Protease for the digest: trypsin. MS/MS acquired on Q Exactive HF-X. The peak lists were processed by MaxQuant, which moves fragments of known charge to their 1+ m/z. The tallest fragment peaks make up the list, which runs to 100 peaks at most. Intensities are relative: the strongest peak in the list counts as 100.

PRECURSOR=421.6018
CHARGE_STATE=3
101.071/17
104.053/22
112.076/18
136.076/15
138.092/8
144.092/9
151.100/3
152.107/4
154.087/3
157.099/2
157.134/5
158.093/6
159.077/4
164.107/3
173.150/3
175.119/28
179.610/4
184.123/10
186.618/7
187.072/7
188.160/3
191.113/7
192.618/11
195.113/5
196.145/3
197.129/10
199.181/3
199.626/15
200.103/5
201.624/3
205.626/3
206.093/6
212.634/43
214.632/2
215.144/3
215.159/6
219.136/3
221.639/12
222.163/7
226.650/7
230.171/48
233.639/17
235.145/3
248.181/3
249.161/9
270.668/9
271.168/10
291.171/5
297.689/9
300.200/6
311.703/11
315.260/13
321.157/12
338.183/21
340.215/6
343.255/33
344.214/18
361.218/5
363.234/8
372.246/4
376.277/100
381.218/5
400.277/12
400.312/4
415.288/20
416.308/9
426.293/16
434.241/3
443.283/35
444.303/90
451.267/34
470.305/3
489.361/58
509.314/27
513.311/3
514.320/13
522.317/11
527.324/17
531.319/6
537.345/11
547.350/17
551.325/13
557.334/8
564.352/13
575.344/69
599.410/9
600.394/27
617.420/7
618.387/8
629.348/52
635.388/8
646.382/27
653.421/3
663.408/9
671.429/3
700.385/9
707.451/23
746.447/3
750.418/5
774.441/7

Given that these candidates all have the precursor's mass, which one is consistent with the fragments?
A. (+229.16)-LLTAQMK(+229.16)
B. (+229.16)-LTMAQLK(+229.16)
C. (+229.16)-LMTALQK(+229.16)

(+229.16)-LTMAQLK(+229.16), option B.

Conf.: 0.99
Marked peaks:
101.071: Q immonium
104.053: M immonium
230.171: intact tag
315.260: a1
343.255: b1
376.277: y1
416.308: a2
426.293: b2-H2O
444.303: b2
489.361: y2
547.350: a3
557.334: b3-H2O
575.344: b3
599.410: y3-H2O
600.394: y3-NH3
617.420: y3
618.387: a4
646.382: b4
671.429: y4-NH3
746.447: a5
774.441: b5